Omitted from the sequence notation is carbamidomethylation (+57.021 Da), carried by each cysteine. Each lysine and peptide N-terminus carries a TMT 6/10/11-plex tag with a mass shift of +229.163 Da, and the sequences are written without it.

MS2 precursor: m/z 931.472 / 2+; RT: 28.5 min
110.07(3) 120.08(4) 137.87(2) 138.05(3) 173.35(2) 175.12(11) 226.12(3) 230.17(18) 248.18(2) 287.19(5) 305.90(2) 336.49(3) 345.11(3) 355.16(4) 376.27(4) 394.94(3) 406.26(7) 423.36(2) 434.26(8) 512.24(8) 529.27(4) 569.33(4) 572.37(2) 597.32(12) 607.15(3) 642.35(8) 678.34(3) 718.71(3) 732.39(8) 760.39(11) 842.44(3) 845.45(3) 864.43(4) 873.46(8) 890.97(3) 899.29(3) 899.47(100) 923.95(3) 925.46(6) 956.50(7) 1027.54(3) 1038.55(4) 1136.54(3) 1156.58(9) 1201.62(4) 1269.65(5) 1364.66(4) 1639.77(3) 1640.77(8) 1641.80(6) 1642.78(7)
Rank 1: GFYYLM[Oxidation]AELPQER, 0.99
Formula: C83[13C]4H129N18[15N]O24S; Intensity explained: 73%; Backbone bonds with an ion: 9 of 12; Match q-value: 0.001; Neutral mass: 1860.929 Da
Fragment ions:
imm F	120.08
y(1)	175.12
tag ion	230.17
b(1)	287.19
PQE internal	355.16
a(2)	406.26
b(2)	434.26
y(4)-NH3	512.24
y(4)	529.27
a(3)	569.33
b(3)	597.32
y(5)	642.35
a(4)	732.39
b(4)	760.39
y(7)	842.44
b(5)	873.46
prec-CH4SO²⁺	899.47
y(8)-CH4SO	925.46
b(6)-CH4SO	956.50
b(7)-CH4SO	1027.54
y(9)-CH4SO	1038.55
b(8)-CH4SO	1156.58
y(10)-CH4SO	1201.62

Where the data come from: The sample was sourced from Gallus gallus. Proteolytic enzyme: trypsin. Mass spectrometer Q Exactive Plus, fragmentation HCD.